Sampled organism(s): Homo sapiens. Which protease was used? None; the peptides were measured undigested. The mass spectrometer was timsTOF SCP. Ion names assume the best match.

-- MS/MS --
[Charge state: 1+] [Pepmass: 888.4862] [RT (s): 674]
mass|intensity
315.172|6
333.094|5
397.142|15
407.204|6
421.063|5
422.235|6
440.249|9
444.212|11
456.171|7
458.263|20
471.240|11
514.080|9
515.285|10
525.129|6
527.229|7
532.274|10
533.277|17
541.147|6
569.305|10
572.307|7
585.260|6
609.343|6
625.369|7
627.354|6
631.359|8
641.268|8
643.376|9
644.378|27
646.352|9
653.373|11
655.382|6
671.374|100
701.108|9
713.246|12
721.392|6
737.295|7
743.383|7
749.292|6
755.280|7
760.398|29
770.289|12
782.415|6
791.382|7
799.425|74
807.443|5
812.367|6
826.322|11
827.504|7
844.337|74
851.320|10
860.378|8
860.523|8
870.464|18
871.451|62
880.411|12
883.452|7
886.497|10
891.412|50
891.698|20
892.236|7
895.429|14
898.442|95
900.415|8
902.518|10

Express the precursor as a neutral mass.
It comes to 887.479 Da, via (m/z − 1.00728) × 1.

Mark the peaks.
- y6, 532.274
- y8 +EV, 760.398
- b4, 458.263
- b5 +G, 515.285
- b6 +G, 572.307
- b7 +V, 671.374
- b8 +Q, 799.425
- b4-H2O, 440.249
- b7-H2O, 653.373
- b8-NH3, 782.415
- a7, 643.376
- precursor-H2O, 870.464
- precursor-NH3, 871.451
- int. VTGG, 315.172

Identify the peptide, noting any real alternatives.
KEVTGGVQA
ID confidence: secure

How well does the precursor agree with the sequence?
Theoretical m/z = 888.4785, thus error = +8.6 ppm.